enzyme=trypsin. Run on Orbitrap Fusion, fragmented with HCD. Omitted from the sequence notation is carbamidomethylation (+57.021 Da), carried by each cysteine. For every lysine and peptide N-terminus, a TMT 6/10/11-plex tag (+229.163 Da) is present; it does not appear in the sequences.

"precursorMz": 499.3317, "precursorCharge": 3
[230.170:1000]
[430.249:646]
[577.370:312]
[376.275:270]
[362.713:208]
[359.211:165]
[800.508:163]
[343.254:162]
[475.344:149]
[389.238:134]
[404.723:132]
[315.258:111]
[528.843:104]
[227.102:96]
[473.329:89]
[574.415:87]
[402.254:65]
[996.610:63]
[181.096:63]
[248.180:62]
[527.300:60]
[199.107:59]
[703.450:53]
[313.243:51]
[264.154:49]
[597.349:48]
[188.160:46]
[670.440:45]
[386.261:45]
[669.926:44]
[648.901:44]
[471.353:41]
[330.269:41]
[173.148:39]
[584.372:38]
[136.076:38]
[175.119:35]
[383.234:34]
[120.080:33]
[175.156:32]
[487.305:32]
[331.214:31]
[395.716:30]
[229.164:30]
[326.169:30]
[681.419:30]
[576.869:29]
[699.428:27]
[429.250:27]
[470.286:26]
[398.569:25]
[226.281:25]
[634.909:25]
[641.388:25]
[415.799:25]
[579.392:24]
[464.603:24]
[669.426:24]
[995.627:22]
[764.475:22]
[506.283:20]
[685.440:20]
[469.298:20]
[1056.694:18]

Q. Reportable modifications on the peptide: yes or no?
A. None.

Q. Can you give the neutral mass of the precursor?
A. Subtract 1.00728 from the m/z and multiply the result by 3: 1494.973 Da.

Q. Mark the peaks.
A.
376.275 y1 +K
473.329 y2 +P
415.799 y3++ +K
528.843 y5++ +PE
577.370 y6++ +P
343.254 b1 +L
315.258 a1
230.170 tag ion

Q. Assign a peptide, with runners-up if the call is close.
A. LPPEKPK - high, 99%